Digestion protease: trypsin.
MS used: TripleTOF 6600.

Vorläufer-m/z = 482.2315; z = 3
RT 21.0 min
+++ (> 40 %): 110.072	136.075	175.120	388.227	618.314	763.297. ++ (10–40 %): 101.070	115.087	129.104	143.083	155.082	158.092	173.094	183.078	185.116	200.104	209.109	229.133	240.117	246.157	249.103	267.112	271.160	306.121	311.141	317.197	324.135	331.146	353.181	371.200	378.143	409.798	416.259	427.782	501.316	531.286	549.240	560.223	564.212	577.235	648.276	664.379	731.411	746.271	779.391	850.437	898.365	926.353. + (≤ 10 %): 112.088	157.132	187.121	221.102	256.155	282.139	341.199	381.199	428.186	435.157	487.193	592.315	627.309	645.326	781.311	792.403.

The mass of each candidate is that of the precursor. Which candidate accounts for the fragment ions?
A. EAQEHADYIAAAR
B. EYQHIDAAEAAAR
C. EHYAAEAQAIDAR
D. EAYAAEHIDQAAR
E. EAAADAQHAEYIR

The peptide is EAQEHADYIAAAR (A). Matched b and y ions stand at 9 for A, 4 for B, 3 for C, 3 for D and 1 for E.

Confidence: 99%
Matched peaks: 388.227 y(4) | 763.297 b(7)-H2O | 175.120 y(1) | 136.075 Y immonium | 110.072 H immonium | 577.235 b(5)-H2O | 317.197 y(3) | 158.092 y(1)-NH3 | 229.133 y(2)-NH3 | 501.316 y(5) | 850.437 y(8) | 664.379 y(6) | 246.157 y(2) | 143.083 internal AA | 173.094 a(2) | 101.070 Q immonium | 115.087 internal AA-CO | 779.391 y(7) | 311.141 b(3)-H2O | 183.078 b(2)-H2O | 267.112 internal EH | 648.276 b(6)-H2O | 200.104 internal AQ | 371.200 y(4)-NH3 | 926.353 b(8)-H2O | 381.199 y(7)-H2O^2+ | 487.193 internal HADY | 781.311 b(7) | 112.088 R-NH3 immonium